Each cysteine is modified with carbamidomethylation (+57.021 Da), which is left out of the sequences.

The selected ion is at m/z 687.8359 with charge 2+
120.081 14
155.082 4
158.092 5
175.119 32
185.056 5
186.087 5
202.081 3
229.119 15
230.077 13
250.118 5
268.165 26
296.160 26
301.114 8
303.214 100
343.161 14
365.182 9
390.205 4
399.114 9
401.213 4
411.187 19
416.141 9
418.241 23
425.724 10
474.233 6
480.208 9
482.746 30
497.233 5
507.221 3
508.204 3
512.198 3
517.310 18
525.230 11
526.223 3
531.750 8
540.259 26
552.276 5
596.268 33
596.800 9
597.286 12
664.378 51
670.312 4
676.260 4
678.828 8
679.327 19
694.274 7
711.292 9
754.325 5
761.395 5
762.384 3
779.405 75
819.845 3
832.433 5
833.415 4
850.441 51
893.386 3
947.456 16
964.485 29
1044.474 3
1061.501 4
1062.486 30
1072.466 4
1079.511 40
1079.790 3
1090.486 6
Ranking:
1. (-17.03)-QAIDNADFVDKR (near certain, 99%)
Formula: C59H91N17O21 | Bond coverage: 10 of 11 | Source protein: Sushi domain-containing protein (A0A8C4NNZ1) | Residues: 397-408 | Order not shown by the fragments: Q1-A2
Identified fragments: 175.119 = y1, 303.214 = y2, 418.241 = y3, 517.310 = y4, 664.378 = y5, 779.405 = y6, 390.205 = y6(2+), 850.441 = y7, 425.724 = y7(2+), 964.485 = y8, 482.746 = y8(2+), 1079.511 = y9, 540.259 = y9(2+), 596.800 = y10(2+), 296.160 = b3, 411.187 = b4, 525.230 = b5, 596.268 = b6, 711.292 = b7, 1072.466 = b10, 158.092 = y1-NH3, 401.213 = y3-NH3, 761.395 = y6-H2O, 762.384 = y6-NH3, 832.433 = y7-H2O, 833.415 = y7-NH3, 947.456 = y8-NH3, 474.233 = y8-NH3(2+), 1061.501 = y9-H2O, 1062.486 = y9-NH3, 531.750 = y9-NH3(2+), 507.221 = b5-H2O, 508.204 = b5-NH3, 694.274 = b7-NH3, 155.082 = a2, 268.165 = a3, 497.233 = a5, 678.828 = parent-H2O(2+), 679.327 = parent-NH3(2+), 186.087 = int(NA), 202.081 = int(DN-CO), 229.119 = int(ID), 230.077 = int(DN), 301.114 = int(DNA), 343.161 = int(IDN), 416.141 = int(DNAD), 120.081 = immonium F

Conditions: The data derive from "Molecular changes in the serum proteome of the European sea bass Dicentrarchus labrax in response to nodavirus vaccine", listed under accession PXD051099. The sample under study is from Dicentrarchus labrax. The sample was digested using trypsin. Spectrometer: Orbitrap Exploris 480.